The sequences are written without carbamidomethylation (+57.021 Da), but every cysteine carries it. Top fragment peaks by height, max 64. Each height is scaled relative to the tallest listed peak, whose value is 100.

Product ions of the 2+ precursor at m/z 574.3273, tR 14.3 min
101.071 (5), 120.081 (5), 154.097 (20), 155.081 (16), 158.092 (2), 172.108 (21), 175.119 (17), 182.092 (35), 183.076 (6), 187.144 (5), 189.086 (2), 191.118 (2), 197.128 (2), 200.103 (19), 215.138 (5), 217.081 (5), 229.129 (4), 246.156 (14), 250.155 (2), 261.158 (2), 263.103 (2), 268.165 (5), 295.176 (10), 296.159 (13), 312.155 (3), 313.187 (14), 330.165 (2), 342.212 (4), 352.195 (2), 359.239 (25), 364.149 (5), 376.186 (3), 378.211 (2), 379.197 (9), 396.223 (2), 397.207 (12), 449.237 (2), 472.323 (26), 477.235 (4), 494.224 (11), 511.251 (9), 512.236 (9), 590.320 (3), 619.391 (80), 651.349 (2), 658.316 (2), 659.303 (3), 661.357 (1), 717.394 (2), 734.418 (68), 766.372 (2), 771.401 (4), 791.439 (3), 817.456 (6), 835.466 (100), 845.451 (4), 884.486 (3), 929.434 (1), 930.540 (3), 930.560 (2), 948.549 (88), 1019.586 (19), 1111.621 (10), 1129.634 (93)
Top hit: QALTDFLLAR (prob. 99%)
Elemental formula: C52H86N14O15
Monoisotopic mass: 1146.6397 Da
Intensity explained: 78%
Marked peaks:
101.071,a1
120.081,imm. F
158.092,y1-NH3
172.108,a2
175.119,y1
182.092,b2-H2O
183.076,b2-NH3
187.144,int LT-CO
189.086,int TD-CO
197.128,int LT-H2O
200.103,b2
215.138,int LT
217.081,int TD
229.129,y2-NH3
246.156,y2
261.158,int FL
263.103,int DF
295.176,b3-H2O
296.159,b3-NH3
312.155,int LTD-H2O
313.187,b3
330.165,int LTD
342.212,y3-NH3
359.239,y3
364.149,int TDF
376.186,int DFL
396.223,b4-H2O
397.207,b4-NH3
472.323,y4
477.235,int LTDF
511.251,b5-H2O
512.236,b5-NH3
619.391,y5
658.316,b6-H2O
659.303,b6-NH3
717.394,y6-NH3
734.418,y6
771.401,b7-H2O
817.456,y7-H2O
835.466,y7
884.486,b8-H2O
930.540,y8-H2O
948.549,y8
1019.586,y9

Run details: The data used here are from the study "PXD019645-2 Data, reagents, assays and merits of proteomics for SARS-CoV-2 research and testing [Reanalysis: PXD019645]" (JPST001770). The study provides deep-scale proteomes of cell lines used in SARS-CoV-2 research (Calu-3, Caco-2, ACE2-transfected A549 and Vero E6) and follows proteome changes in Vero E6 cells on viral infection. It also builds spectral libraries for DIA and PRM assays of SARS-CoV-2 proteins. Digested with trypsin. The spectra were recorded on Orbitrap Fusion Lumos.